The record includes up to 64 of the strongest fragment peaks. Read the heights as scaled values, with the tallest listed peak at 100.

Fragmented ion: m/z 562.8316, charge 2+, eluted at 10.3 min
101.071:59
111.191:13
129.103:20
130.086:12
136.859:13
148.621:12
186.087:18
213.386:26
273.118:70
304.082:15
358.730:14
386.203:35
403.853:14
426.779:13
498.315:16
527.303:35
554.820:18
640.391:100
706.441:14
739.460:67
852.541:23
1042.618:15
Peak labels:
- 101.071: Imm-Q
- 129.103: y1-H2O
- 130.086: y1-NH3
- 186.087: int. GQ
- 273.118: b3
- 386.203: b4
- 426.779: y7++
- 527.303: y4
- 640.391: y5
- 739.460: y6
- 852.541: y7
Call: SGQLVLSHRK - 90%
Modifications: none | Chemical formula: C48H85N17O14 | Theoretical neutral mass: 1123.6462 Da | Precursor mass error: +2.2 ppm | Matched intensity: 73% | Measured neutral mass: 1123.649 Da | Order not fixed by the main ion series: S1-Q3, S7-K10

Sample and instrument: Species of origin: Maribacter sp. MAR_2009_72. Sample conditions: strain: MAR_2009_72 (DSM 29384); material: cells; medium: HaHa_100V with 0.3 g/L casamino acids; treatment: galactose; dose: 2 g/L; time: harvest at OD600 0.25. The proteins underwent trypsin digestion. Fragment spectra were generated by HCD and measured on Q Exactive HF.